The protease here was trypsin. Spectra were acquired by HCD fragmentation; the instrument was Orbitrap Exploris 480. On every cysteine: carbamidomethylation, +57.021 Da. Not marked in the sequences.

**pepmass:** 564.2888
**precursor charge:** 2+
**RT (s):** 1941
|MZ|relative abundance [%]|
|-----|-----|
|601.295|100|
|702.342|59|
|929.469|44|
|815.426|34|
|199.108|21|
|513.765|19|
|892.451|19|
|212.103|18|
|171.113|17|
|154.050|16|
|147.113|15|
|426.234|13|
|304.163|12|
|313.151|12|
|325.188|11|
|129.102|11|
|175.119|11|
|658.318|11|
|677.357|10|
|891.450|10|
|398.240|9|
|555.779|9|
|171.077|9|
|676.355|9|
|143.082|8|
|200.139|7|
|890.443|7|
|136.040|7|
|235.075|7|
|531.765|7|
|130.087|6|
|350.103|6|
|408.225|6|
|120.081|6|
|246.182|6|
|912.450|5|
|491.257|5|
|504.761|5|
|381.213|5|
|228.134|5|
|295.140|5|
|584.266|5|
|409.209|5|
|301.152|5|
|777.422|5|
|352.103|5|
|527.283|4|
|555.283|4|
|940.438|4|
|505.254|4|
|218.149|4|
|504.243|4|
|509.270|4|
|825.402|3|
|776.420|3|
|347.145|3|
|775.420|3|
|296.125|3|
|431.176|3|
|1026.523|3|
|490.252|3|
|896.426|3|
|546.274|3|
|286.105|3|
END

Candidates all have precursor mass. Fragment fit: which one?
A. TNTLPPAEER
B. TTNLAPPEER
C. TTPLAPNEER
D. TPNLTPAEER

(D)
Matched b and y ion counts: 8 for A, 4 for B, 4 for C and 14 for D.

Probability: 99%
Explained peaks:
171.11,a2
175.12,y1
199.11,b2
200.14,internal NL-CO
212.10,internal PN
228.13,internal NL
295.14,b3-H2O
296.13,b3-NH3
301.15,y5^2
304.16,y2
313.15,b3
325.19,internal PNL
398.24,a4
408.23,b4-H2O
409.21,b4-NH3
426.23,b4
504.24,y4
504.76,y9-H2O^2
505.25,y9-NH3^2
509.27,b5-H2O
513.77,y9^2
527.28,b5
555.28,precursor-H2O^2
555.78,precursor-NH3^2
584.27,y5-NH3
601.30,y5
677.36,b7-H2O
702.34,y6
815.43,y7
912.45,y8-NH3
929.47,y8
1026.52,y9